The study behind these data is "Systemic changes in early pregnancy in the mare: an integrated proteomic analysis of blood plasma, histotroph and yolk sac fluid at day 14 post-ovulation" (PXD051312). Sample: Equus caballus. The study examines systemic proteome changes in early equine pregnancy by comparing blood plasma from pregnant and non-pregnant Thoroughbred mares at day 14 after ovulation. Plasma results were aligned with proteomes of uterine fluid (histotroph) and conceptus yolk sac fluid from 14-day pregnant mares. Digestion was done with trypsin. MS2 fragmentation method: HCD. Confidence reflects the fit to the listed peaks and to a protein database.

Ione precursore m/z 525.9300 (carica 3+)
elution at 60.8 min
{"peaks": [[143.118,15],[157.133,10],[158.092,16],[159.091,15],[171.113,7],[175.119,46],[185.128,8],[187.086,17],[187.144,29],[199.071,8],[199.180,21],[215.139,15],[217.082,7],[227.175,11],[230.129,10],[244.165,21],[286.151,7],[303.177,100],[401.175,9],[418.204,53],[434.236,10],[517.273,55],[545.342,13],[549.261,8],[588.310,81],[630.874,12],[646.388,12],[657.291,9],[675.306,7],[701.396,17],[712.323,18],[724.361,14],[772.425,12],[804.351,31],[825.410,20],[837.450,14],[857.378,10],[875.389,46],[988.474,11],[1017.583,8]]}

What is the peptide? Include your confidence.
KGESWSEALAVDGAR
Posterior probability: 99%

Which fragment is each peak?
143.118 is internal AV-28, 157.133 is internal AL-28, 158.092 is y1-17, 159.091 is imm. W, 171.113 is internal AV, 175.119 is y1, 185.128 is internal AL, 199.071 is internal ES-18, 217.082 is internal ES, 286.151 is y3-17, 303.177 is y3, 401.175 is y4-17, 418.204 is y4, 517.273 is y5, 588.310 is y6, 675.306 is b6, 701.396 is y7, 772.425 is y8, 804.351 is b7, 857.378 is b8-18, 875.389 is b8, 988.474 is b9

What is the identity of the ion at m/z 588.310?
The ion observed at m/z 588.310 is y6. It represents the last 6 residues (AVDGAR), charge 1+.

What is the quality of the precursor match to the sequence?
The calculated m/z comes out at 525.9302, for an error of -0.5 ppm.

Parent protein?
Chromogranin-A (CHGA, F7BS54), residues 265 to 279.

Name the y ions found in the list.
y1, y3, y4, y5, y6, y7 and y8.